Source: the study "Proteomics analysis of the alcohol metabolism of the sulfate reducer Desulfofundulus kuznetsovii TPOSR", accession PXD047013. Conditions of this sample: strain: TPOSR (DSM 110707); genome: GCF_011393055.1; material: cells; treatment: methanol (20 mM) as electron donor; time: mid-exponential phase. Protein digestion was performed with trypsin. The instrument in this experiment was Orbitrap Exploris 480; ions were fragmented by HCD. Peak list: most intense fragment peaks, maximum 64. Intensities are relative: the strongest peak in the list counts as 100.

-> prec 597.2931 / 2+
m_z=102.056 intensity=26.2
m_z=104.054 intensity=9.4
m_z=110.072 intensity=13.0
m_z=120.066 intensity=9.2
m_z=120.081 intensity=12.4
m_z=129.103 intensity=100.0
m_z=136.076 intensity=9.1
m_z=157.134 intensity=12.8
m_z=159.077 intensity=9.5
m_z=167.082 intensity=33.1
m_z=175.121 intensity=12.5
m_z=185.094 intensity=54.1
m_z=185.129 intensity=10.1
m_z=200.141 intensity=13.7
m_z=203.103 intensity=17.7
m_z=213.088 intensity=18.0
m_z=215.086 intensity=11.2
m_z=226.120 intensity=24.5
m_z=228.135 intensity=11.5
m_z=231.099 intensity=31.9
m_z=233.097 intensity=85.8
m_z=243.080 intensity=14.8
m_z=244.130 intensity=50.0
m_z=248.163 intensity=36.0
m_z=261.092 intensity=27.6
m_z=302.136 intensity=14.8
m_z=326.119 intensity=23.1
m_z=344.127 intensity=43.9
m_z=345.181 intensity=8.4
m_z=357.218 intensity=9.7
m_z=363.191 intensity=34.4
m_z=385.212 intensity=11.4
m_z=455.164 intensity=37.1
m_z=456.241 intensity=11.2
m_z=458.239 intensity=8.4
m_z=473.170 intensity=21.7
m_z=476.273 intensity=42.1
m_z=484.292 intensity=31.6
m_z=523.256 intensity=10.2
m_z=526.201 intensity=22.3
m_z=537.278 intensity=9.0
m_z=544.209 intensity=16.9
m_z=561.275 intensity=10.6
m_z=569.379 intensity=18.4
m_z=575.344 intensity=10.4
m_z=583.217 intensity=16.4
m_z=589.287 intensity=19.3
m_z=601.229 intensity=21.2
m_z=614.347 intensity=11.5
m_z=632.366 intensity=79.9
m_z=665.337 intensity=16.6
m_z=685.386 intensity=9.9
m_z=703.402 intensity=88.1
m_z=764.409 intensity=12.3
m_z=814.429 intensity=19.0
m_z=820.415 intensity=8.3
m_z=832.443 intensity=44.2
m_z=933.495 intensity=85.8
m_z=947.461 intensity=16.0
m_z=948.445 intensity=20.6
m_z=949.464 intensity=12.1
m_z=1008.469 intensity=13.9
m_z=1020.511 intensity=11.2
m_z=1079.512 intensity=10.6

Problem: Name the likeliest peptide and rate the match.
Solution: EMTEAGVLDKT
Assignment confidence: confident

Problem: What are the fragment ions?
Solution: a1 at 102.06 | imm. M at 104.05 | y1 at 120.07 | int. TE-CO at 203.10 | int. TE-H2O at 213.09 | int. AGV at 228.14 | int. TE at 231.10 | a2 at 233.10 | b2-H2O at 243.08 | int. DK at 244.13 | y2 at 248.16 | b2 at 261.09 | int. TEA at 302.14 | b3-H2O at 344.13 | y3-H2O at 345.18 | int. LDK at 357.22 | y3 at 363.19 | int. GVLD at 385.21 | y9-H2O^2 at 458.24 | b4-H2O at 473.17 | y4 at 476.27 | b5-H2O at 544.21 | y5 at 575.34 | b6-H2O at 601.23 | y6-H2O at 614.35 | y6 at 632.37 | y7-H2O at 685.39 | y7 at 703.40 | y8-H2O at 814.43 | y8 at 832.44 | y9 at 933.50

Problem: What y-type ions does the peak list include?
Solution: y1, y2, y3, y4, y5, y6, y7, y8 and y9.

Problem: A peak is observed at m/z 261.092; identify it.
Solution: The annotation at m/z 261.092 is b2, which stands for the first 2 residues (EM), charge 1+.

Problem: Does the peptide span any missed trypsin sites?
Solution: n = 1; after K10.

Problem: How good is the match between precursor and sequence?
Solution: Calculation gives m/z 597.2896, hence an error of +5.9 ppm.